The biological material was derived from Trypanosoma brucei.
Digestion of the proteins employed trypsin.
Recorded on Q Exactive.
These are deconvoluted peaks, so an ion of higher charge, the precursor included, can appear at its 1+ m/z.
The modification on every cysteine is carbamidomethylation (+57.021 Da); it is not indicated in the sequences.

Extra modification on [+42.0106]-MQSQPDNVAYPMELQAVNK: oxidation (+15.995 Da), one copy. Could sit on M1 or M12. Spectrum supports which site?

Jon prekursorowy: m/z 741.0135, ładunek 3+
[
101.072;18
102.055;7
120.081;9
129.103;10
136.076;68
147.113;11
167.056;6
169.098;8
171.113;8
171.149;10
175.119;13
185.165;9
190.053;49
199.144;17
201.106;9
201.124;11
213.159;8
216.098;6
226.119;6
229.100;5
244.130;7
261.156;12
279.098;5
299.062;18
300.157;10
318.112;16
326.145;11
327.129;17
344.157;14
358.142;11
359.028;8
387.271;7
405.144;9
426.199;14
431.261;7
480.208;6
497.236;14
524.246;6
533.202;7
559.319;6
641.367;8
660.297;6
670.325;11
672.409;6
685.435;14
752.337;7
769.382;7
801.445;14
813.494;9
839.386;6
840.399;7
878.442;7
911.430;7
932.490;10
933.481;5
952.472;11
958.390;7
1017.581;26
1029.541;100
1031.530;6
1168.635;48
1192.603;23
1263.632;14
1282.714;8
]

Fits M1, not M12: b(1) at 190.053, y(9) at 1029.541 and y(10) at 1192.603. M1 is the site: [+42.0106]-M[+15.9949]QSQPDNVAYPMELQAVNK.

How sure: 99%
Fragment assignments: 101.072 -> imm Q, 102.055 -> imm E, 129.103 -> y(1)-H2O, 136.076 -> imm Y, 147.113 -> y(1), 171.113 -> VA internal, 190.053 -> b(1), 201.106 -> PM-CO internal, 216.098 -> QS internal, 226.119 -> QP internal, 229.100 -> PM internal, 244.130 -> y(2)-NH3, 261.156 -> y(2), 318.112 -> b(2), 326.145 -> QSQ-H2O internal, 327.129 -> PDN internal, 344.157 -> QSQ internal, 358.142 -> PME internal, 405.144 -> b(3), 426.199 -> PDNV internal, 431.261 -> y(4), 497.236 -> PDNVA internal, 533.202 -> b(4), 559.319 -> y(5), 660.297 -> PDNVAY internal, 670.325 -> PMELQA internal, 672.409 -> y(6), 801.445 -> y(7), 932.490 -> y(8), 952.472 -> y(17)++, 958.390 -> b(8), 1029.541 -> y(9), 1192.603 -> y(10), 1263.632 -> y(11)